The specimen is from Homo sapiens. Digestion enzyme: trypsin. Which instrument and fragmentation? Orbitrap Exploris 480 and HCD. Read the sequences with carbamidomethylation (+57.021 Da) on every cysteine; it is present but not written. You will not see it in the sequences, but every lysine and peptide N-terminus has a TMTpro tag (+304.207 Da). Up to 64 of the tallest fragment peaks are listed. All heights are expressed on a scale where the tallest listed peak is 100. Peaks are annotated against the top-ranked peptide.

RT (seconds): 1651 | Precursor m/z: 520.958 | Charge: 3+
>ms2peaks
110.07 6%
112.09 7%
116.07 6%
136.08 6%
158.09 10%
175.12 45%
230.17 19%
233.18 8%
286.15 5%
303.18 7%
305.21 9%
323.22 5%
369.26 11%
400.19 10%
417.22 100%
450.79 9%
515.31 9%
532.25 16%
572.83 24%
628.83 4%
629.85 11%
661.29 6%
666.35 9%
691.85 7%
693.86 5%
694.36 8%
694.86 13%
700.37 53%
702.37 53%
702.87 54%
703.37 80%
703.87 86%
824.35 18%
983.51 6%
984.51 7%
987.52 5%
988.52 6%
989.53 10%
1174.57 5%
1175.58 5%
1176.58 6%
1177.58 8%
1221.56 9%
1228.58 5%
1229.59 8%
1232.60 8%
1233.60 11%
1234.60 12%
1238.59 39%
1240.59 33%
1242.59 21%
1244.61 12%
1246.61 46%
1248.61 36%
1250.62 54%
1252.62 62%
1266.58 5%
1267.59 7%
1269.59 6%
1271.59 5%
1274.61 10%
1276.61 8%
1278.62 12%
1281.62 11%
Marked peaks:
175.12 y1
303.18 y2
417.22 y3
532.25 y4
661.29 y5
824.35 y6
369.26 b1++
450.79 b2++
515.31 b3++
572.83 b4++
629.85 b5++
158.09 y1-NH3
286.15 y2-NH3
400.19 y3-NH3
112.09 imm(R-NH3)
136.08 imm(Y)
305.21 tag ion
Peptide matches:
* KYEDNQR [very high]
Chemical formula: C55[13C]14H111N15[15N]4O21
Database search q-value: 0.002
From protein: Laminin subunit beta-1 (LAMB1, P07942)
Precursor neutral mass: 1559.852 Da